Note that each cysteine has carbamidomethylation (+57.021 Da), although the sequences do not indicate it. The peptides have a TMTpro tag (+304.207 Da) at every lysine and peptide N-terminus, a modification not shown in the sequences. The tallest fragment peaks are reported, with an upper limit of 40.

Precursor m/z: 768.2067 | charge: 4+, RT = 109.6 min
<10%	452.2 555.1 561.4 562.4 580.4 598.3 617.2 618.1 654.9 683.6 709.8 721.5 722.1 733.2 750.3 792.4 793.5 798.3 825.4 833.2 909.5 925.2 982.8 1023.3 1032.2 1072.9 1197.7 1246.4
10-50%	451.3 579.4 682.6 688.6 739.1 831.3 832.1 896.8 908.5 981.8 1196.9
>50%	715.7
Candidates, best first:
1. KGLTLIELWEGLTVDDVQK (very strong)
Modified residues: only the fixed ones | Chemical formula: C122[13C]21H236N26[15N]6O40 | Theoretical neutral mass: 3068.7943 Da | Share of listed intensity explained: 45% | Taxon: Homo sapiens | Neutral mass: 3068.798 Da | Residues the ladder does not order: K1-I6, W9-E10, T13-V14
Fragment matches: 451.3 y1; 452.2 y1+i; 555.1 y7(2+); 562.4 y2-17; 579.4 y2; 580.4 y2+i; 618.1 b6(2+); 682.6 b7(2+); 739.1 b8(2+); 896.8 b10(2+); 908.5 y5; 909.5 y5+i; 925.2 b11(2+); 981.8 b12(2+); 1196.9 b16(2+); 1246.4 b17(2+)

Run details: Species sampled: Homo sapiens. Sample conditions: material: retina (macular punch inferior to fovea); mixed in multiplex: post-mortem interval 12 h and 18 h, 7 donors; fraction: high pH fraction 35% acetonitrile. The protease here was trypsin. Instrument: Orbitrap Eclipse; fragmentation: CID. The fragment scans are low resolution (about ±0.5 m/z).